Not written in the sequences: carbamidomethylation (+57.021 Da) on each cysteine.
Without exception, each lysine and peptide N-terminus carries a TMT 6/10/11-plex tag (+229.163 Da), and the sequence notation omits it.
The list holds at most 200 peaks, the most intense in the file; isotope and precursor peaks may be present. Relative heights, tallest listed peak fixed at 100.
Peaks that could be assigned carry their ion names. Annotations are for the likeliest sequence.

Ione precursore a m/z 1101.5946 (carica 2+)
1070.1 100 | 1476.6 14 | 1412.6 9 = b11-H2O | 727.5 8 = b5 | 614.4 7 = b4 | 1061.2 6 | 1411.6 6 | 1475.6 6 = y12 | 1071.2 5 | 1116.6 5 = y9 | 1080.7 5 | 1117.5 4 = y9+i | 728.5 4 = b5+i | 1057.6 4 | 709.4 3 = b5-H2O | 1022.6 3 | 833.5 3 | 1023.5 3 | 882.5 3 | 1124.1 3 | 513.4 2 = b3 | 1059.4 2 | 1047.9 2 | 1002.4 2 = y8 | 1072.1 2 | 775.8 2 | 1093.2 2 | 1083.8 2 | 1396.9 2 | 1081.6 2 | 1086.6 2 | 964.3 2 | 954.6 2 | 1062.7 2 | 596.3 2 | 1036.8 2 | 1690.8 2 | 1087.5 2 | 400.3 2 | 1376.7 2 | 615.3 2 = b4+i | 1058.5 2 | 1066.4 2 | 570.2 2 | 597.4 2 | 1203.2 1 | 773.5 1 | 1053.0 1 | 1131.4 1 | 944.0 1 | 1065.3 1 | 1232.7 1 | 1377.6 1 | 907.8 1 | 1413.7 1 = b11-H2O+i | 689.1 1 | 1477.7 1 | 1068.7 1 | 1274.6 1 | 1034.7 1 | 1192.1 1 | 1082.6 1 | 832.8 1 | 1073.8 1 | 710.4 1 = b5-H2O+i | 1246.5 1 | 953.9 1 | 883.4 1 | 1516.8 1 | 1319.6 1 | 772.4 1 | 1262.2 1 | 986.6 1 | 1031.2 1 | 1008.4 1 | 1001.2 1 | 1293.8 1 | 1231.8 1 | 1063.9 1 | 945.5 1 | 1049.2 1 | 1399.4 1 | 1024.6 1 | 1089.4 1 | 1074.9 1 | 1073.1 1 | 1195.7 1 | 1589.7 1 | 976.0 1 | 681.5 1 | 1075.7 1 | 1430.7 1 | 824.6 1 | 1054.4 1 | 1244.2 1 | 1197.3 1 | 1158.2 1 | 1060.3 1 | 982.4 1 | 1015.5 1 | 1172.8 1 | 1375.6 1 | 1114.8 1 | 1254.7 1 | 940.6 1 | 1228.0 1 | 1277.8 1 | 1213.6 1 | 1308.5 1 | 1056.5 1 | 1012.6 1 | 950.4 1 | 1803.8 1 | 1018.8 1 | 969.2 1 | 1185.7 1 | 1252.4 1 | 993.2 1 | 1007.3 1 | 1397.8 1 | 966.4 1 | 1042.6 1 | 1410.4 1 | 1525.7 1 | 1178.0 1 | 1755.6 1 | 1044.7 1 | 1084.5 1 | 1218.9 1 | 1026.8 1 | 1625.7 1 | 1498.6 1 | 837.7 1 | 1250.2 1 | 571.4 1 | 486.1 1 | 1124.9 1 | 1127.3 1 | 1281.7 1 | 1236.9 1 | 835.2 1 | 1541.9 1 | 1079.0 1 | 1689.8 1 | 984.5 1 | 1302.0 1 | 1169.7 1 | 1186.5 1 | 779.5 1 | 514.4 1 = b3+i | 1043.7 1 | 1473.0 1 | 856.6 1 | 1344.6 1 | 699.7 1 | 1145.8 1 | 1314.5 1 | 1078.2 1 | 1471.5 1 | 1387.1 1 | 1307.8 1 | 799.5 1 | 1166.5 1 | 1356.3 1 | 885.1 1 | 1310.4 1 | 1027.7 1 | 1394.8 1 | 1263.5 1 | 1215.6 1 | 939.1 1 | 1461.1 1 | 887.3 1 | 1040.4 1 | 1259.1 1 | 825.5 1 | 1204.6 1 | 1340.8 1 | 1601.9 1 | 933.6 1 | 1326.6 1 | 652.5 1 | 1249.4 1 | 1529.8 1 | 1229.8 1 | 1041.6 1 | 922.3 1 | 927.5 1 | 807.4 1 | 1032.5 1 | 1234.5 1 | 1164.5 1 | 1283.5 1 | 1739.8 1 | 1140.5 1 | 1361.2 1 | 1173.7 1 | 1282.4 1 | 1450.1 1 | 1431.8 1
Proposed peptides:
  GLLTIPM[+15.9949]DNTEVAQWLR: highly likely
Modified residues: oxidation on M7
Molecular formula: C95[13C]4H161N24[15N]O29S
Precursor mass error: +1.3 ppm
Protein match: Golgi-specific brefeldin A-resistance guanine nucleotide exchange factor 1 (GBF1, Q92538)
Protein's organism: Homo sapiens
Observed mass: 2201.175 Da
Order taken from the database: G1-L3, P6-D8, T10-R17

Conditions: The sample material stems from Homo sapiens. The sample: fraction: 18. Protein digestion was performed with trypsin. Recorded with CID fragmentation (instrument: Orbitrap Fusion Lumos). Fragments were measured at unit resolution, so match them within 0.5 m/z.